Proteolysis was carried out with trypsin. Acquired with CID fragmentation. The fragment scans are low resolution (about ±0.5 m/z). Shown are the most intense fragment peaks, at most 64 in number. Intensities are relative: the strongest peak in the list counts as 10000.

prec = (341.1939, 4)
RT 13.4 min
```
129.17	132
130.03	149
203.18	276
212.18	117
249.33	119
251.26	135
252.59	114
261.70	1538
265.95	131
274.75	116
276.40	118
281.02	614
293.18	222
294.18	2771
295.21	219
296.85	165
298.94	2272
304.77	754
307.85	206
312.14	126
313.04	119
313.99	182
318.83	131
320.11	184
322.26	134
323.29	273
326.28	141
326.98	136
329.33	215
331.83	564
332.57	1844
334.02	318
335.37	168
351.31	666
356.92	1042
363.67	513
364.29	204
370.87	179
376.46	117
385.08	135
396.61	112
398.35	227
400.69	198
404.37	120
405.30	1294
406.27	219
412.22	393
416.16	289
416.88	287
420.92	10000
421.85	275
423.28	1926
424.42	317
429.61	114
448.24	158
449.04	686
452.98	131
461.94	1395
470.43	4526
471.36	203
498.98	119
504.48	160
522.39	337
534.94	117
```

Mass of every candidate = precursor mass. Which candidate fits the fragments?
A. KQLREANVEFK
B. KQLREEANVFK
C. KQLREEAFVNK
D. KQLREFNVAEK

Choice A (KQLREANVEFK). The matched b and y ions number 17 for A, 8 for B, 5 for C and 6 for D.

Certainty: confident, 99%
Assignments: 261.70 y4(2+) | 294.18 y2 | 356.92 b9(3+) | 405.30 y3-H2O | 420.92 b7(2+) | 423.28 y3 | 424.42 y3 13C | 470.43 b8(2+) | 522.39 y4